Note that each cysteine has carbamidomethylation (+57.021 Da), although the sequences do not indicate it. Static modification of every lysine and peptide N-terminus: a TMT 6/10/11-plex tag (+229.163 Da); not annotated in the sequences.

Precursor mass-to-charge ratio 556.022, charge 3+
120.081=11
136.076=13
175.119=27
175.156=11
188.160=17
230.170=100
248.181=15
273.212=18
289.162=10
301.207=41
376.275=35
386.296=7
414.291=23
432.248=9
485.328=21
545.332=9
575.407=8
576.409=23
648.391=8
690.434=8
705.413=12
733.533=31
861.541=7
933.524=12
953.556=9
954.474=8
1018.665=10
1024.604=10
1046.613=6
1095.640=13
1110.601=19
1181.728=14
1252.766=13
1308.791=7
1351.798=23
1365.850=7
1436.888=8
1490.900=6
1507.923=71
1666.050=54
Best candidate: AIAYGLDKK
Est. probability: 99%
PTMs: only the fixed ones
Elemental formula: C69[13C]12H135N14[15N]3O19
Calculated monoisotopic mass: 1665.0434 Da
Neutral mass: 1665.044 Da
Residues whose order the peaks leave open: L6-D7
Ion assignments: y1 +K at 376.275 | y2 +K at 733.533 | y5 +GLD at 1018.665 | y6 +Y at 1181.728 | y7 +A at 1252.766 | y8 +I at 1365.850 | b1 +A at 301.207 | b2 +I at 414.291 | b3 +A at 485.328 | b4 +Y at 648.391 | b5 +G at 705.413 | b7 +LD at 933.524 | a1 at 273.212 | a2 at 386.296 | precursor at 1666.050 | immonium Y at 136.076 | intact tag at 230.170

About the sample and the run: Recorded for this sample: organism: Eulimnogammarus verrucosus; material: whole body; mixed conditions: heat shock (24.6 °C, 24 h), control 6 °C before and after exposition, pooled reference. Proteolysis: trypsin. Spectra were acquired on Q Exactive. Where isotope peaks gave a fragment's charge, it was converted to its singly charged m/z.